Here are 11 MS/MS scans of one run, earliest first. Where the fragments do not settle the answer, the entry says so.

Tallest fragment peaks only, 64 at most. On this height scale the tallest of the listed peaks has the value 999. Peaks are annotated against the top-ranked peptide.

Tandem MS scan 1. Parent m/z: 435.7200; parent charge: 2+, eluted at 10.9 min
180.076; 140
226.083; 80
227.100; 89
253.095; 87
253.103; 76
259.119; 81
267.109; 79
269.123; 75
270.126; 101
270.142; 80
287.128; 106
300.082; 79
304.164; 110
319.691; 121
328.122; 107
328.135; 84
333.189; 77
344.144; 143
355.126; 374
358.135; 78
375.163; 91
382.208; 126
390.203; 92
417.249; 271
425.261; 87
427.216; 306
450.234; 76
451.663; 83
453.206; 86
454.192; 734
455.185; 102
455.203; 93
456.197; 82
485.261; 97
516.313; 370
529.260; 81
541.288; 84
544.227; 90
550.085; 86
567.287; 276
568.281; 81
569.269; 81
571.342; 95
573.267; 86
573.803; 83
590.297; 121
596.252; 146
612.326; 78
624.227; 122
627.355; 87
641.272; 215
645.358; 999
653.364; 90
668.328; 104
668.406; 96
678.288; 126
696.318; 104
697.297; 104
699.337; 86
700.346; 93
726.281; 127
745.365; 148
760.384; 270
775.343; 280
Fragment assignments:
y2 +ER: 304.164
y3 +I: 417.249
y4 +V: 516.313
y5 +E: 645.358
b2 +QD[-18.0106]: 226.083
b3 +E: 355.126
b4 +V: 454.192
b5 +I: 567.287
b6 +E: 696.318
y5-H2O: 627.355
a6: 668.328
Assignment: QD[-18.0106]EVIER
P(correct): 50%

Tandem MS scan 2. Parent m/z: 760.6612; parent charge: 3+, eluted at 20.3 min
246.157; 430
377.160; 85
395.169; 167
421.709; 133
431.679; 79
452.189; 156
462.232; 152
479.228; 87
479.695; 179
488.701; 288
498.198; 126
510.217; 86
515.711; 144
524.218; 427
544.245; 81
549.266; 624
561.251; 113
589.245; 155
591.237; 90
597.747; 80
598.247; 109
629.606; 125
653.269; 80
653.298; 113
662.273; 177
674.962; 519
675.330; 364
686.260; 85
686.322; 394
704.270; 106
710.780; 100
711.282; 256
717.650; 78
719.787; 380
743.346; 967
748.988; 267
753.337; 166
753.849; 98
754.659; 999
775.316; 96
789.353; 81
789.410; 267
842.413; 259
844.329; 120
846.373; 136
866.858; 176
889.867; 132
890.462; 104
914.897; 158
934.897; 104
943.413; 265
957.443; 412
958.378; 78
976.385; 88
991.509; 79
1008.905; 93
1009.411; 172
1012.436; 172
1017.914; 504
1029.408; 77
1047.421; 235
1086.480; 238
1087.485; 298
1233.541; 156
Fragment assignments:
y2 +AR: 246.157
y4 +TD: 462.232
y5 +S: 549.266
y6 +H: 686.322
y7 +G: 743.346
y8 +V: 842.413
y8²⁺: 421.709
y9 +D: 957.443
y9²⁺: 479.228
y10 +E: 1086.480
y11 +F: 1233.541
y17²⁺: 914.897
y18²⁺ +G: 943.413
y19³⁺ +H: 674.962
y20³⁺ +Q: 717.650
b3 +EQH: 395.169
b4 +G: 452.189
b9²⁺: 488.701
b10²⁺ +A: 524.218
b12²⁺ +FE: 662.273
b13²⁺ +D: 719.787
b19²⁺: 1017.914
y18-NH3²⁺: 934.897
b3-H2O: 377.160
b9-H2O²⁺: 479.695
b10-NH3²⁺: 515.711
b11-NH3²⁺: 589.245
b12-H2O²⁺: 653.269
b13-H2O²⁺: 710.780
b13-NH3²⁺: 711.282
b19-H2O²⁺: 1008.905
b19-NH3²⁺: 1009.411
p-H2O³⁺: 754.659
y10 isotope: 1087.485
Assignment: EQHGKDATSAFEDVGHSTDAR plus a sodium ion in place of a proton (+21.982 Da), site not determined
P(correct): 90%

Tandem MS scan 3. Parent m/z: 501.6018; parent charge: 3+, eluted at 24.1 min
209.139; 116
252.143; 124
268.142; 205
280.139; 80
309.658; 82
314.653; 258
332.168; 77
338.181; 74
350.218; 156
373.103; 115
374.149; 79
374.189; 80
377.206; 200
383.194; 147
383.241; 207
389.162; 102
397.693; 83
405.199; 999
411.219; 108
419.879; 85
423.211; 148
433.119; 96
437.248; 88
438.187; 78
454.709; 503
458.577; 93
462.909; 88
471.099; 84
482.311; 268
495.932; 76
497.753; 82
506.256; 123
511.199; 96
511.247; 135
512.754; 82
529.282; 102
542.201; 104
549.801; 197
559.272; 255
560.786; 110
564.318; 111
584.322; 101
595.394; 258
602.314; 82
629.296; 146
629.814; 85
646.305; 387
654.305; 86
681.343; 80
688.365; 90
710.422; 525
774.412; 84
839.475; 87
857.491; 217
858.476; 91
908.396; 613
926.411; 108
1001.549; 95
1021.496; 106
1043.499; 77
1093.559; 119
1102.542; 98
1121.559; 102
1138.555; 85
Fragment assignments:
y3 +HVK: 383.241
y4 +V: 482.311
y5 +I: 595.394
y6 +D: 710.422
y7 +F: 857.491
y9 +GS: 1001.549
y10²⁺ +P: 549.801
b2 +[-18.0106]-ER: 268.142
b3 +H: 405.199
b5 +PG: 559.272
b5²⁺: 280.139
b6 +S: 646.305
b8 +FD: 908.396
b8²⁺: 454.709
b9 +I: 1021.496
b9²⁺: 511.247
b10²⁺ +V: 560.786
y7-H2O: 839.475
b6-H2O²⁺: 314.653
b10-H2O: 1102.542
a3: 377.206
p-NH3³⁺: 495.932
int(IVH): 350.218
Assignment: [-18.0106]-ERHPGSFDIVHVK
P(correct): 70%

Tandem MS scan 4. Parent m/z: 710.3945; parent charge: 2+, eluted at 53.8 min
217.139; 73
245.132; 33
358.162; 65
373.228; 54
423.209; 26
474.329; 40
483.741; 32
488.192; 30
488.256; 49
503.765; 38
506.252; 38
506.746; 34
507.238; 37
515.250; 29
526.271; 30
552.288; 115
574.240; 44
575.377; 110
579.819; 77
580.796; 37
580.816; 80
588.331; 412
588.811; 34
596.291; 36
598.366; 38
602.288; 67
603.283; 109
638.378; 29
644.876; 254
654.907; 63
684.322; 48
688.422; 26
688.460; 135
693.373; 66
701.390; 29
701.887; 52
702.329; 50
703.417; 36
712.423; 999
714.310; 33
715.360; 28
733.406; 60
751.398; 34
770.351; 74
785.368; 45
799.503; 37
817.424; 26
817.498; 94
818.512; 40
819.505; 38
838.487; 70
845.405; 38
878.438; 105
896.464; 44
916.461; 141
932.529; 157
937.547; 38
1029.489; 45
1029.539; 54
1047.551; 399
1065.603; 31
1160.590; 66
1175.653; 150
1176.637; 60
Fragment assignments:
y4: 474.329
y5 +T: 575.377
y6 +L: 688.460
y7 +E: 817.498
y8 +D: 932.529
y9 +D: 1047.551
y10 +K: 1175.653
y10²⁺: 588.331
y11²⁺ +L: 644.876
b2 +ML: 245.132
b3 +K: 373.228
b4 +D: 488.256
b5 +D: 603.283
b7 +EL: 845.405
b7²⁺: 423.209
b10 +TTL: 1160.590
b10²⁺: 580.796
y7-H2O: 799.503
y9-H2O: 1029.539
y10-NH3²⁺: 579.819
b6-H2O: 714.310
b9-H2O: 1029.489
b9-H2O²⁺: 515.250
a2: 217.139
p-H2O²⁺: 701.390
p-NH3²⁺: 701.887
int(DEL): 358.162
Assignment: MLKDDELTTLIK
P(correct): 75%

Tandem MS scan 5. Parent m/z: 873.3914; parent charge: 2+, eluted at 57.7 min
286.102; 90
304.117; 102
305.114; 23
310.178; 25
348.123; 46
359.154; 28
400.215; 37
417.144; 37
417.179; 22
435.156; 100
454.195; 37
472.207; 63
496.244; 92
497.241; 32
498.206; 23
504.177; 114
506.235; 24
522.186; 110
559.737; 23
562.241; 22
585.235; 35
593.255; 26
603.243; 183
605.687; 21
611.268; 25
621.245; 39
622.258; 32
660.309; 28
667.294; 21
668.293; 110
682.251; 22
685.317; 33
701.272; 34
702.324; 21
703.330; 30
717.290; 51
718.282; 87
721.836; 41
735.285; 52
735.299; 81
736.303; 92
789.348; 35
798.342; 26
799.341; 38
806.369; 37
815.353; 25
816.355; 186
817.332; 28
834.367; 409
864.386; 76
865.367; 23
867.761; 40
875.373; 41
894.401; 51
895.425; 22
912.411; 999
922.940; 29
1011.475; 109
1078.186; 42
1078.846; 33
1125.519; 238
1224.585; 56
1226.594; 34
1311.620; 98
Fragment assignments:
y2 +YK: 310.178
y4 +GE: 496.244
y5 +D: 611.268
y6 +G: 668.293
y7 +F: 815.353
y8 +P: 912.411
y9 +V: 1011.475
y9²⁺: 506.235
y10 +N: 1125.519
y11 +V: 1224.585
y12 +S: 1311.620
y13²⁺ +M: 721.836
b3 +SSE: 304.117
b4 +M: 435.156
b5 +S: 522.186
b6 +V: 621.245
b7 +N: 735.299
b8 +V: 834.367
y5-H2O: 593.255
y7-NH3: 798.342
y8-H2O: 894.401
y9-H2O²⁺: 497.241
b3-H2O: 286.102
b4-H2O: 417.144
b5-H2O: 504.177
b6-H2O: 603.243
b7-H2O: 717.290
b7-NH3: 718.282
b8-H2O: 816.355
b8-NH3: 817.332
a8: 806.369
p-H2O²⁺: 864.386
int(SEM): 348.123
int(PFGD): 417.179
Assignment: SSEMSVNVPFGDGEYK
P(correct): 75%

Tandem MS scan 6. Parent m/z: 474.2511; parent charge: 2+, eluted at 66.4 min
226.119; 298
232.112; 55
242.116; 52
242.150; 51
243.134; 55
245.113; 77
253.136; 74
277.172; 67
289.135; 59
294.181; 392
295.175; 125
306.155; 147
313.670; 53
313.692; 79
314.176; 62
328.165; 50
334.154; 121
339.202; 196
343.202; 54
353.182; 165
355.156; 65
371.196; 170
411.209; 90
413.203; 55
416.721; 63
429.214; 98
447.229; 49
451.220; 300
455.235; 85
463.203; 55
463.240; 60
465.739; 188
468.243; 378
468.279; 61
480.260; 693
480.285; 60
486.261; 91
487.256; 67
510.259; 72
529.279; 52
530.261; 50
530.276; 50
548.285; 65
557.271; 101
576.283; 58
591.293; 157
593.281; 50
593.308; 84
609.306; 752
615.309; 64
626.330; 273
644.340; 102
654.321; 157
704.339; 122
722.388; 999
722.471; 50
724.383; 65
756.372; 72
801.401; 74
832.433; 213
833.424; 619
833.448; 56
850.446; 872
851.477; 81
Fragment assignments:
y2 +FK: 294.181
y3 +W: 480.260
y4 +E: 609.306
y5 +I: 722.388
y6 +Q: 850.446
b2 +PQ: 226.119
b3 +I: 339.202
b4 +E: 468.243
b5 +W: 654.321
b6 +F: 801.401
y3-NH3: 463.240
y4-H2O: 591.293
y5-NH3²⁺: 353.182
y6-H2O: 832.433
y6-NH3: 833.424
y6-H2O²⁺: 416.721
b4-NH3: 451.220
a5: 626.330
p-NH3²⁺: 465.739
int(QI): 242.150
int(IE): 243.134
int(WF): 334.154
int(IEW): 429.214
int(QIEW): 557.271
int(IEWF): 576.283
Assignment: PQIEWFK
P(correct): 99%

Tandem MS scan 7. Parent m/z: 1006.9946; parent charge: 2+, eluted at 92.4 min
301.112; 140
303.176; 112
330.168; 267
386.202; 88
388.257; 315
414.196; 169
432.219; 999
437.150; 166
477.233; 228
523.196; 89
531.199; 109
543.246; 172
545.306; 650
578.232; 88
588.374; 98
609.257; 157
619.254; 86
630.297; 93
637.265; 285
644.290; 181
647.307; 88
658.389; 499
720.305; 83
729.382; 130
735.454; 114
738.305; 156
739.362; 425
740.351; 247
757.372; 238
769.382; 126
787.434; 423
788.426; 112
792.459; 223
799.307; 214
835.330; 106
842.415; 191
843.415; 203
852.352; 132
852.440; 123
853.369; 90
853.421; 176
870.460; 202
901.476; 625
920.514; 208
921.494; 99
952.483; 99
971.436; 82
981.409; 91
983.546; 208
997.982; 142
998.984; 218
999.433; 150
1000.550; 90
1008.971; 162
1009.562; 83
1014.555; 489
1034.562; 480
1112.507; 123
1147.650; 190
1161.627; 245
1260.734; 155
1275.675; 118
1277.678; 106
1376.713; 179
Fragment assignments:
y2 +QR: 303.176
y4 +VE[+14.0157]: 545.306
y5 +L: 658.389
y6 +E: 787.434
y7 +N: 901.476
y8 +I: 1014.555
y9 +F: 1161.627
y10 +N: 1275.675
y11 +T: 1376.713
y13²⁺ +FC[+57.0215]: 842.415
b3 +SIE: 330.168
b4 +F: 477.233
b5 +C[+57.0215]: 637.265
b6 +T: 738.305
b7 +N: 852.352
b8 +F: 999.433
b9 +I: 1112.507
b5-H2O: 619.254
b6-H2O: 720.305
b7-NH3: 835.330
b8-H2O: 981.409
a8: 971.436
p-H2O²⁺: 997.982
int(EFC[+57.0215]): 437.150
int(FC[+57.0215]TN): 523.196
Assignment: SIEFC[+57.0215]TNFINELVE[+14.0157]QR
P(correct): 60%

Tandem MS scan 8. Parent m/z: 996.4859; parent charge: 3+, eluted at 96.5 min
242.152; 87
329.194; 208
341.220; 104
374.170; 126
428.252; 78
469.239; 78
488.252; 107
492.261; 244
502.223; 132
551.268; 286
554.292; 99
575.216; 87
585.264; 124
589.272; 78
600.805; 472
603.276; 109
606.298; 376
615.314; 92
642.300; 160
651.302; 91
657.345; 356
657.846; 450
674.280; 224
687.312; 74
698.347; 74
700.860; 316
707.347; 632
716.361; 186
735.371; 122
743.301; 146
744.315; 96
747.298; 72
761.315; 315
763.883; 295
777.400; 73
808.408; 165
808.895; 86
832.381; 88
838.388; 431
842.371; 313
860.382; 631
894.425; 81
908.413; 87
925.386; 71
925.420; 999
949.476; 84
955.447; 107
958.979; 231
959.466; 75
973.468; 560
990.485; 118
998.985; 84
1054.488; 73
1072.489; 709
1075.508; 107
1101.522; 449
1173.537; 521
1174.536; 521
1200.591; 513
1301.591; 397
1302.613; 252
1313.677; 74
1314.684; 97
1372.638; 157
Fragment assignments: no assignments
Assignment: no confident match

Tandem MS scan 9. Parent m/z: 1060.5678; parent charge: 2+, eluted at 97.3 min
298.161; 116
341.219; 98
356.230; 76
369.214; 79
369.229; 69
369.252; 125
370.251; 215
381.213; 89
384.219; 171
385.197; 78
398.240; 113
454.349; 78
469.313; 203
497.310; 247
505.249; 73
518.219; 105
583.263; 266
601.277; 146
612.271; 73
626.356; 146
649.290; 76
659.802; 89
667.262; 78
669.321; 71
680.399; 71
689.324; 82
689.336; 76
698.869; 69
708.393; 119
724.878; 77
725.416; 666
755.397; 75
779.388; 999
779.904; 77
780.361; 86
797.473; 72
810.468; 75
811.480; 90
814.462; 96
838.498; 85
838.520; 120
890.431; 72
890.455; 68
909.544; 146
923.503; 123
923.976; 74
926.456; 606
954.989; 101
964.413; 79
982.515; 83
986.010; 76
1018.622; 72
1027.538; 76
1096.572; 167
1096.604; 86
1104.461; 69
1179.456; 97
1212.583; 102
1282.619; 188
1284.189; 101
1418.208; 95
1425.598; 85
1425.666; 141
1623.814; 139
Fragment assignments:
y12: 1282.619
y15 +LDL: 1623.814
y17²⁺ +GV: 890.455
b3 +VLQ: 341.219
b4 +G: 398.240
b5 +V: 497.310
b7 +LD: 725.416
b8 +L: 838.498
b9 +A: 909.544
b4-NH3: 381.213
b7-NH3: 708.393
a5: 469.313
Assignment: VLQGVLDLAE[+14.0157]AVFPTGTYGR
P(correct): 30%

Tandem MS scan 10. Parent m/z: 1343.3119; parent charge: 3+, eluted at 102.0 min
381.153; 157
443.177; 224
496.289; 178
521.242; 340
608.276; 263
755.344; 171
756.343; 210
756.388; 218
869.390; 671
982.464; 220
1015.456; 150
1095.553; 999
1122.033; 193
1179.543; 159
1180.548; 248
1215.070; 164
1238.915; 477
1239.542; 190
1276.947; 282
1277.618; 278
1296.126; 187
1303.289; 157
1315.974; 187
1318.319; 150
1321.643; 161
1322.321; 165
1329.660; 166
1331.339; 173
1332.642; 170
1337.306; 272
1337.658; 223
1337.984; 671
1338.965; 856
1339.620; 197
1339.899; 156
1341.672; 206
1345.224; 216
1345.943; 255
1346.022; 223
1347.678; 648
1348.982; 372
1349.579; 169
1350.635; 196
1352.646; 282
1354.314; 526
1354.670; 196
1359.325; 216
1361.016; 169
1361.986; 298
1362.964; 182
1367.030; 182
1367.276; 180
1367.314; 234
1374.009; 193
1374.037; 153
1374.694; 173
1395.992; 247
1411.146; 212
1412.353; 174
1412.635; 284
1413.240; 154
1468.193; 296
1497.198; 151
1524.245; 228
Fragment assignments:
y4: 521.242
y5 +S: 608.276
y6 +F: 755.344
y7 +N: 869.390
y8 +L: 982.464
y9 +L: 1095.553
y32³⁺: 1238.915
b7: 756.388
b20²⁺: 1122.033
b21²⁺ +D: 1179.543
b11-NH3: 1239.542
p-H2O³⁺: 1337.306
p-NH3³⁺: 1337.658
int(PDTE): 443.177
p-NH3³⁺ isotope: 1337.984
Assignment: SLLPDTEEENQEEN[+0.9840]KTGTILDSLDFILLNFSEMNK
P(correct): 30%
Alternative assignments: SLLPDTEEEN[+0.9840]QEENKTGTILDSLDFILLNFSEMNK, 30%; SLLPDTEEENQ[+0.9840]EENKTGTILDSLDFILLNFSEMNK, 15%
Localization is not certain.

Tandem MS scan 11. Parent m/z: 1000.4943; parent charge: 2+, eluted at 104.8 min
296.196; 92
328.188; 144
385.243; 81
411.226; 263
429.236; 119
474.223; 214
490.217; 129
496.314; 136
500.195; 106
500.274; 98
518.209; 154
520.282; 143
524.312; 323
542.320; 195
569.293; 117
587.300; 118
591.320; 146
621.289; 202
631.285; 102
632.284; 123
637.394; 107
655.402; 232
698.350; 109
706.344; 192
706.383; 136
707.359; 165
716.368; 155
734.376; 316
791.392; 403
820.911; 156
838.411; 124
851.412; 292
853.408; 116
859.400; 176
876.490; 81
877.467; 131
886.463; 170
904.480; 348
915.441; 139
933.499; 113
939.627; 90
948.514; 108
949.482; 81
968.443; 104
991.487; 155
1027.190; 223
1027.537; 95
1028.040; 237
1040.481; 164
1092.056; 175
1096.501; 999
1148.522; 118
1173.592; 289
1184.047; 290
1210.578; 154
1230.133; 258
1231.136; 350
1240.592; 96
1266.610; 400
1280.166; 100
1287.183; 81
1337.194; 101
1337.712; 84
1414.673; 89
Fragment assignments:
y4: 520.282
y5 +A: 591.320
y6 +D: 706.344
y7 +F: 853.408
y8 +D: 968.443
y10 +GA: 1096.501
y12 +GI: 1266.610
y17²⁺: 915.441
b4: 385.243
b5 +D: 500.274
b6 +S: 587.300
b7 +F: 734.376
b8 +G: 791.392
b9 +I: 904.480
b6-H2O: 569.293
b7-H2O: 716.368
b9-H2O: 886.463
a7: 706.383
a9: 876.490
p-H2O²⁺: 991.487
Assignment: GIITDSFGIGADFDAEIMK
P(correct): 99%

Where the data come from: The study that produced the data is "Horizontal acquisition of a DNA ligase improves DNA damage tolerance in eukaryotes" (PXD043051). The biological material was derived from Adineta vaga. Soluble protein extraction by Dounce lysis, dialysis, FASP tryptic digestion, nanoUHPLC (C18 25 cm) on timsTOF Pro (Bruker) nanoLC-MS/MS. Sample details: material: whole animal soluble protein extract. Enzymatic digestion was performed using trypsin. Instrument of acquisition: timsTOF Pro.